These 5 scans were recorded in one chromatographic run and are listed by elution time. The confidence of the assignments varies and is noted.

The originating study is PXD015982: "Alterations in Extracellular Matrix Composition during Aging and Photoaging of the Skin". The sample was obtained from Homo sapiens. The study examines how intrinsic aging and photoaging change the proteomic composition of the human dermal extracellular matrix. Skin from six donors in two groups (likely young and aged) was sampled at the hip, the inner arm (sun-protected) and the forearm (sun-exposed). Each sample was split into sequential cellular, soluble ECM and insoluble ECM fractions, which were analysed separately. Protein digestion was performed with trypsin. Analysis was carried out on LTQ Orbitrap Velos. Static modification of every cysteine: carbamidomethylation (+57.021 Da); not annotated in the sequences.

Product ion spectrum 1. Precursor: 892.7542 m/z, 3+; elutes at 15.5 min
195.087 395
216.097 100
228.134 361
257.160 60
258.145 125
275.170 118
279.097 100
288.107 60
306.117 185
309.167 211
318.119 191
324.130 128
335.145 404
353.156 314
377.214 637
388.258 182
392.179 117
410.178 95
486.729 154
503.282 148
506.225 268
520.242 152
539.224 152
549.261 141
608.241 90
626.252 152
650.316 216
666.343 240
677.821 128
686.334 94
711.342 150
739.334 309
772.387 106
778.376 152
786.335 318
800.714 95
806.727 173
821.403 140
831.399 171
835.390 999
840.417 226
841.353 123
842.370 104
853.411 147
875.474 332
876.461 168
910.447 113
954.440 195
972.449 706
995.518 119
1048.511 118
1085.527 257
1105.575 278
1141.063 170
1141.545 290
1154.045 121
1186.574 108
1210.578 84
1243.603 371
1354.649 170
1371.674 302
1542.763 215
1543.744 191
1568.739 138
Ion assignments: 377.214 y3 | 549.261 y5 | 650.316 y6 | 778.376 y7 | 835.390 y8 | 972.449 y9 | 486.729 y9^2 | 1085.527 y10 | 1186.574 y11 | 1243.603 y12 | 216.097 b2 | 353.156 b3 | 410.178 b4 | 539.224 b5 | 626.252 b6 | 841.353 b9 | 954.440 b10 | 1354.649 y13-H2O | 677.821 y13-H2O^2 | 1568.739 y15-NH3 | 853.411 y16-NH3^2 | 1154.045 y23-NH3^2 | 335.145 b3-H2O | 608.241 b6-H2O | 195.087 HG internal | 306.117 HGE-H2O internal | 324.130 HGE internal
Suggested sequence: SQHGESGSAIHGRQ(deam)GTIHGQTGDTTR - toss-up / SQHGESGSAIHGRQGTIHGQTGDTTR selected as M+1 - long shot
The 1 Da shift has two readings: isotope or deamidation.
Protein match: Filaggrin-2 (FLG2, Q5D862)

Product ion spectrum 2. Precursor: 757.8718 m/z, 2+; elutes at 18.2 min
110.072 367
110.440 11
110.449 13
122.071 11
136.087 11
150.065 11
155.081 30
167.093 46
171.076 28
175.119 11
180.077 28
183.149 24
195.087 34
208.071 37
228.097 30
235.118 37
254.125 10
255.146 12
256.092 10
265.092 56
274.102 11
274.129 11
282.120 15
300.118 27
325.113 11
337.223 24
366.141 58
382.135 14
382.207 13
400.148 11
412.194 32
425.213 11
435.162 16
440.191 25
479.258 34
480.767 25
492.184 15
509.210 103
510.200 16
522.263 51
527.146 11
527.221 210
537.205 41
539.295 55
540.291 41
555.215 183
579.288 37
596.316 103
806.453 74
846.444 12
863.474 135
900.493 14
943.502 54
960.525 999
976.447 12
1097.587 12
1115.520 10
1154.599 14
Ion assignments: 175.119 y1 | 539.295 y5 | 596.316 y6 | 806.453 y8 | 863.474 y9 | 960.525 y10 | 480.767 y10^2 | 1097.587 y11 | 1154.599 y12 | 274.102 b3 | 555.215 b6 | 976.447 b11 | 255.146 y2-NH3 | 425.213 y4-NH3 | 522.263 y5-NH3 | 579.288 y6-NH3 | 846.444 y9-NH3 | 943.502 y10-NH3 | 256.092 b3-H2O | 400.148 b5-H2O | 537.205 b6-H2O | 527.221 a6 | 155.081 PG internal | 167.093 GH-CO internal | 171.076 P(ox)G internal | 195.087 GH internal | 235.118 HP internal | 282.120 SGH internal | 110.072 immonium H
Suggested sequence: DGTSGHPGPIGPP(ox)GPR - likely

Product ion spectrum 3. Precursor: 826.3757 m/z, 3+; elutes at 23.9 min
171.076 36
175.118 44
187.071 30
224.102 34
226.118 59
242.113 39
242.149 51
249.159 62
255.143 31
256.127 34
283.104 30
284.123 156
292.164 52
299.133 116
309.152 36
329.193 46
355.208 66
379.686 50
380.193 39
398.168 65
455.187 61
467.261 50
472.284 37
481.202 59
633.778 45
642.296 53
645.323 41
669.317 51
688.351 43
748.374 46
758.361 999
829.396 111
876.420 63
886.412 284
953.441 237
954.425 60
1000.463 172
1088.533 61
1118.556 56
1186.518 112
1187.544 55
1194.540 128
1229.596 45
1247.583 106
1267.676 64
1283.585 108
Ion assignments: 175.118 y1 | 329.193 y3 | 645.323 y6 | 758.361 y7 | 379.686 y7^2 | 829.396 y8 | 886.412 y9 | 1000.463 y10 | 1186.518 y12 | 1283.585 y13 | 642.296 y13^2 | 398.168 b5 | 953.441 b11 | 1194.540 b14 | 255.143 y2-NH3 | 633.778 y13-NH3^2 | 283.104 b4-H2O | 171.076 GP(ox) internal | 187.071 DA internal | 226.118 AGP internal | 242.113 AGP(ox) internal | 242.149 P(ox)K internal | 284.123 GEP internal | 299.133 P(ox)GQ internal | 455.187 PGENG internal | 467.261 PAGP(ox)K internal
Suggested sequence: GDAGPAGP(ox)KGEPGSPGENGAP(ox)GQMGPR - long shot / GDAGP(ox)AGPKGEPGSPGENGAP(ox)GQMGPR - long shot / GDAGPAGPKGEP(ox)GSPGENGAP(ox)GQMGPR - long shot
The fragments leave the site open.

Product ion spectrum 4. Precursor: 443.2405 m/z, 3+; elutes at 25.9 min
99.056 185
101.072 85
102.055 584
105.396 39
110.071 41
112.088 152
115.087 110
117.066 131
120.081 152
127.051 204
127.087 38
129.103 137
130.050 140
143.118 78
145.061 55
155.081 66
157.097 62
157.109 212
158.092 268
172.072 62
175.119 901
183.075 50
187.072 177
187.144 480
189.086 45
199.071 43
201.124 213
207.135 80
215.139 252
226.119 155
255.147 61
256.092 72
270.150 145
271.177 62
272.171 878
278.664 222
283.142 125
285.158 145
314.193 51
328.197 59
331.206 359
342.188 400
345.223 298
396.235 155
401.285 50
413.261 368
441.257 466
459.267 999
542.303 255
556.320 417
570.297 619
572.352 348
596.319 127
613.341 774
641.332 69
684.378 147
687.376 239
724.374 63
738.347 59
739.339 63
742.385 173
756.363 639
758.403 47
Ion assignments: 175.119 y1 | 345.223 y3 | 459.267 y4 | 572.352 y5 | 687.376 y6 | 342.188 b3 | 441.257 b4 | 570.297 b5 | 641.332 b6 | 756.363 b7 | 157.109 y1-H2O | 158.092 y1-NH3 | 271.177 y2-NH3 | 328.197 y3-NH3 | 738.347 b7-H2O | 739.339 b7-NH3 | 314.193 a3 | 413.261 a4 | 542.303 a5 | 613.341 a6 | 285.158 QGV internal | 101.072 immonium Q | 102.055 immonium E | 112.088 immonium R-NH3
Suggested sequence: RQGVEADINGLR - near certain
Molecular formula: C54H94N20O19
Precursor mass error: -0.6 ppm
Backbone bonds with an ion: 8 of 11
Peptide ends: one end was not made by the enzyme

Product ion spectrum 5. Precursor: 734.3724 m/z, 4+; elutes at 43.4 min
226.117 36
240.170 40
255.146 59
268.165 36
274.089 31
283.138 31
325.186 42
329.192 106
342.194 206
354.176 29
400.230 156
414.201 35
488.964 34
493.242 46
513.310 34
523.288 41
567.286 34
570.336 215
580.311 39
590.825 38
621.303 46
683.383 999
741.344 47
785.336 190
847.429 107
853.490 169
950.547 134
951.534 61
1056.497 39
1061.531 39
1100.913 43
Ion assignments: 329.192 y3 | 400.230 y4 | 513.310 y5 | 570.336 y6 | 683.383 y7 | 342.194 y7^2 | 853.490 y9 | 950.547 y10 | 523.288 b6 | 580.311 b7 | 847.429 b10 | 255.146 y2-NH3 | 226.117 GPA internal | 268.165 GPI internal | 283.138 GPAG internal | 325.186 GPIG internal | 354.176 PAGQ internal | 414.201 P(ox)GDK internal | 493.242 PP(ox)GPAG internal
Suggested sequence: GPTGPIGPP(ox)GPAGQP(ox)GDKGEGGAPGLP(ox)GIAGPR - long shot